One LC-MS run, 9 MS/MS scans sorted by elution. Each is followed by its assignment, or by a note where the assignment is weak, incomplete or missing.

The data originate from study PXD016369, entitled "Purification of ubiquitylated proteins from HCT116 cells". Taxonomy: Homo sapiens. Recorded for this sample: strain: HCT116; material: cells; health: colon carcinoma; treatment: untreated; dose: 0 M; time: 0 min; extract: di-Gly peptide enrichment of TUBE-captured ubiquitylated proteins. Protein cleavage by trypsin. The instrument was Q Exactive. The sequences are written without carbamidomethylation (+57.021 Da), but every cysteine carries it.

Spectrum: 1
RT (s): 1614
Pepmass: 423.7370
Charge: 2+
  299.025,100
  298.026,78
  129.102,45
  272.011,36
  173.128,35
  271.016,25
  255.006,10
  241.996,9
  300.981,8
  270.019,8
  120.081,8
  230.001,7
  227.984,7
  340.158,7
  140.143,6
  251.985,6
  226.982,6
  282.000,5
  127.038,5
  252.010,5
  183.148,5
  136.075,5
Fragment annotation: no assignments
Likeliest peptide: unidentified

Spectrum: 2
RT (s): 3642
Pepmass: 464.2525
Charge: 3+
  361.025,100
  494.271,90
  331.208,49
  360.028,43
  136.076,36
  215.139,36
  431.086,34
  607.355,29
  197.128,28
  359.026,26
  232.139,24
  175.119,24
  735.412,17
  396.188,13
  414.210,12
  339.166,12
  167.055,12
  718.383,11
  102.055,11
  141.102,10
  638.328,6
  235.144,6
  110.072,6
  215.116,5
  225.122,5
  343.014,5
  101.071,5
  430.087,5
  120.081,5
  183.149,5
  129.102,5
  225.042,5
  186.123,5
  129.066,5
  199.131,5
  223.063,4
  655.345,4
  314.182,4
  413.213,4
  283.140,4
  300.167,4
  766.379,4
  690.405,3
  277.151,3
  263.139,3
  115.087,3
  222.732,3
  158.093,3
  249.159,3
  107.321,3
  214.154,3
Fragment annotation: 175.119 (y1) | 232.139 (y2) | 331.208 (y3) | 494.271 (y4) | 607.355 (y5) | 735.412 (y6) | 158.093 (y1-NH3) | 215.116 (y2-NH3) | 314.182 (y3-NH3) | 718.383 (y6-NH3) | 225.122 (b2-H2O) | 339.166 (b3-H2O) | 396.188 (b4-H2O) | 638.328 (b5-H2O) | 766.379 (b6-H2O) | 102.055 (a1) | 215.139 (a2) | 235.144 (YV-CO internal) | 263.139 (YV internal) | 300.167 (GK(gg) internal) | 414.210 (NGK(gg) internal) | 101.071 (imm. Q) | 136.076 (imm. Y)
Likeliest peptide: ELNGK(gg)QIYVGR [confident, 98%]
Calculated mass: 1389.7365 Da
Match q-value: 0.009

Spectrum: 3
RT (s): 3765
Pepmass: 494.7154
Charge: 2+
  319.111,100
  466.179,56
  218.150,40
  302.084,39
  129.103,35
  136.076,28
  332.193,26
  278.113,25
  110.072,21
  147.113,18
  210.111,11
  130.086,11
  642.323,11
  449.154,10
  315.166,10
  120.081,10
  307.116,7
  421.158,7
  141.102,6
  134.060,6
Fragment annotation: no assignments
Likeliest peptide: unidentified

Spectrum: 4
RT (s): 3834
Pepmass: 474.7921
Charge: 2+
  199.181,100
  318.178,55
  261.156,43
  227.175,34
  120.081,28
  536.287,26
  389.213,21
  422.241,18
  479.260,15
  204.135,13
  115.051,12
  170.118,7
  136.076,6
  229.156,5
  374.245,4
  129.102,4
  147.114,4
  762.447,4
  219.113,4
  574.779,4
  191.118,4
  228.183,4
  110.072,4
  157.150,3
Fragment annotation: no assignments
Likeliest peptide: no confident match

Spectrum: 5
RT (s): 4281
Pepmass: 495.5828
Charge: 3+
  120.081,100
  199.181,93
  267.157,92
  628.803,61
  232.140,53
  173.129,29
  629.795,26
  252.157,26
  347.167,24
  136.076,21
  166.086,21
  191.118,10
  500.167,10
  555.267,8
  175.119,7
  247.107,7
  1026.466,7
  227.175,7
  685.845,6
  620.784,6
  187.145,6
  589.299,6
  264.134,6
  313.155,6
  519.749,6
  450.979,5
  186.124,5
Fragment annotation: no assignments
Likeliest peptide: not identified

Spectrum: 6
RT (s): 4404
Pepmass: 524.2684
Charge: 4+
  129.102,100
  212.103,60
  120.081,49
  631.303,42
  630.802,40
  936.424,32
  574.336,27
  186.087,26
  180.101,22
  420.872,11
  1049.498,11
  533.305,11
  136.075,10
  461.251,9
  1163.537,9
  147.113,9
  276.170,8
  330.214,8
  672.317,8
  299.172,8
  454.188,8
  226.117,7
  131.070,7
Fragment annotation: no assignments
Likeliest peptide: no reliable match

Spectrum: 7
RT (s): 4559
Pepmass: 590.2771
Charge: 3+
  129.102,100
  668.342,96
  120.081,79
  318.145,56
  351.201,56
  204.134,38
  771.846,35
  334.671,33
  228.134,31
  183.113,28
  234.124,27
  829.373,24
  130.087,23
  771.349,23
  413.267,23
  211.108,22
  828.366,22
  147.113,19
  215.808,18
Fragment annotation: no assignments
Likeliest peptide: no confident match

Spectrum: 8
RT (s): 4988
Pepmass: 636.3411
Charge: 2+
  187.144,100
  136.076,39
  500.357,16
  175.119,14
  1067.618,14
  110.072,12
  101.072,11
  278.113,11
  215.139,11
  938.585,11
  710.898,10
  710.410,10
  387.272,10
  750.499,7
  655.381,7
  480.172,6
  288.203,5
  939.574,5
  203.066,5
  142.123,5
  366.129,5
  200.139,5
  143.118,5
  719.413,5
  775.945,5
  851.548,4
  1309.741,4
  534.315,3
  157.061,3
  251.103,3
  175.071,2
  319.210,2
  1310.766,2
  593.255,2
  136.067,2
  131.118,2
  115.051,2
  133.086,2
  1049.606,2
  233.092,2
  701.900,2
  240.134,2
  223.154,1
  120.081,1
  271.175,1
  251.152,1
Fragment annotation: no assignments
Likeliest peptide: unknown

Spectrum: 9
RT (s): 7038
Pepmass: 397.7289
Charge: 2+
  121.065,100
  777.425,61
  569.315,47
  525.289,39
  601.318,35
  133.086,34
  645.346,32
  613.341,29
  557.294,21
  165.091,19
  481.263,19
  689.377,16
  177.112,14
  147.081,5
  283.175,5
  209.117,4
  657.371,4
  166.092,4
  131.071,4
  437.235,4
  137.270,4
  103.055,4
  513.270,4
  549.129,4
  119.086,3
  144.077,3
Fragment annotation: no assignments
Likeliest peptide: unidentified